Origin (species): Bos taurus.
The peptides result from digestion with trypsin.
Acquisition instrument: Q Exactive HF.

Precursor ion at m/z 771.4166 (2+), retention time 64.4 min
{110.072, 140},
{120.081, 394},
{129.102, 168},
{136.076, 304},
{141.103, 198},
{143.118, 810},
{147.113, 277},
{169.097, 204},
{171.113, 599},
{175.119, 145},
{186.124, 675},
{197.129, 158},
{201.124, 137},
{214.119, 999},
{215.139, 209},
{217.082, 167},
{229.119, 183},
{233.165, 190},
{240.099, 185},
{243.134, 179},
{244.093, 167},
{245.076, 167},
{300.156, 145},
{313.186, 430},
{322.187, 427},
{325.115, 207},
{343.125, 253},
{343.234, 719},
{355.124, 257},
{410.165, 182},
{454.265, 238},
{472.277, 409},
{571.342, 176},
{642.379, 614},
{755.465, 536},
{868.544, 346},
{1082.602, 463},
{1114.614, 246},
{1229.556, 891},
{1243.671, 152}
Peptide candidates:
  AVEQDMLIAVEPVK (0.99)
Modifications: none | Formula: C68H116N16O22S | Error: +1.0 ppm | Cleavages seen: 10 of 13 | Protein: N-acetylgalactosamine kinase (GALK2, A0AAA9SZH8) | Position in protein: 95-108 | Organism: Bos taurus | Termini: one end was not made by the enzyme | Order not shown by the fragments: A1-V2, D5-M6, P12-V13
Peak assignments:
147.11	y1
343.23	y3
472.28	y4
571.34	y5
642.38	y6
755.47	y7
868.54	y8
1114.61	y10
171.11	b2
300.16	b3
129.10	y1-H2O
454.27	y4-H2O
143.12	a2